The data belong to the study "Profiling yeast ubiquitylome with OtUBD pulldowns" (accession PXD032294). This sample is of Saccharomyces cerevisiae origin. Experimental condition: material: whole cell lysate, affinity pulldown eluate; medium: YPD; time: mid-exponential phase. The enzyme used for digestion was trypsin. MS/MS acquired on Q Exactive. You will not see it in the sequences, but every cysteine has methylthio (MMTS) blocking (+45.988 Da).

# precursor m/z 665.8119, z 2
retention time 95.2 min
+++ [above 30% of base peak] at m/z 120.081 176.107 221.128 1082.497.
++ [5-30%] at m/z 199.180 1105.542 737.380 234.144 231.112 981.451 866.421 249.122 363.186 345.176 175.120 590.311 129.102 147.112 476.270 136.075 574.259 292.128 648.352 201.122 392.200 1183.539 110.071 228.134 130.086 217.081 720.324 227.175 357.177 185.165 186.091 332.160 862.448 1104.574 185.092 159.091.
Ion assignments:
- 120.08: Imm-F
- 129.10: y1-H2O
- 130.09: y1-NH3
- 147.11: y1
- 217.08: internal-TD
- 221.13: a2
- 228.13: internal-NI
- 231.11: b2-H2O
- 234.14: y2
- 249.12: b2
- 332.16: b3-H2O
- 345.18: y3-H2O
- 357.18: internal-NIE
- 363.19: y3
- 476.27: y4
- 590.31: y5
- 737.38: y6
- 866.42: y7
- 981.45: y8
- 1082.50: y9
- 1183.54: y10
Match: FTTDEFNIESK
Match confidence: 0.99
PTMs: none | Chemical formula: C59H87N13O22 | Calculated monoisotopic mass: 1329.6089 Da | Intensity explained: 65% | Bond coverage: 10 of 10 | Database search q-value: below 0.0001 | Source protein: GTP-binding protein YPT32/YPT11 (YPT32, P51996) | Residues whose order the peaks leave open: none